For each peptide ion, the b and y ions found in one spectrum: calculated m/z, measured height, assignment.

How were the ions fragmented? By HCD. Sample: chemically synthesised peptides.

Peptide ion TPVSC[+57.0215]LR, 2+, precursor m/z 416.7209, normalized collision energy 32
175.119;31 = y1
199.108;13 = b2
288.203;4 = y2
298.176;2 = b3
366.197;33 = y6^2
448.234;8 = y3
535.266;100 = y4
634.334;70 = y5
658.323;3 = b6
731.387;18 = y6

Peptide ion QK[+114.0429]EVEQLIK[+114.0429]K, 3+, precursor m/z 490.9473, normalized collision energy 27
147.113;6 = y1
251.671;4 = y3^2
308.213;7 = y4^2
364.682;12 = b5^2
372.242;5 = y5^2
389.251;47 = y2
428.712;16 = b6^2
436.764;2 = y6^2
500.246;5 = b3
502.335;100 = y3
599.315;10 = b4
615.419;64 = y4
662.865;1 = b9^2
671.888;2 = y9^2
728.357;19 = b5
743.477;17 = y5
856.416;21 = b6
872.520;2 = y6
969.500;5 = b7

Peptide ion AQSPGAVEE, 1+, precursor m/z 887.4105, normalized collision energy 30
200.103;7 = b2
277.103;3 = y2
287.135;7 = b3
512.246;15 = b6
601.283;100 = y6
611.315;16 = b7
688.315;24 = y7
740.357;5 = b8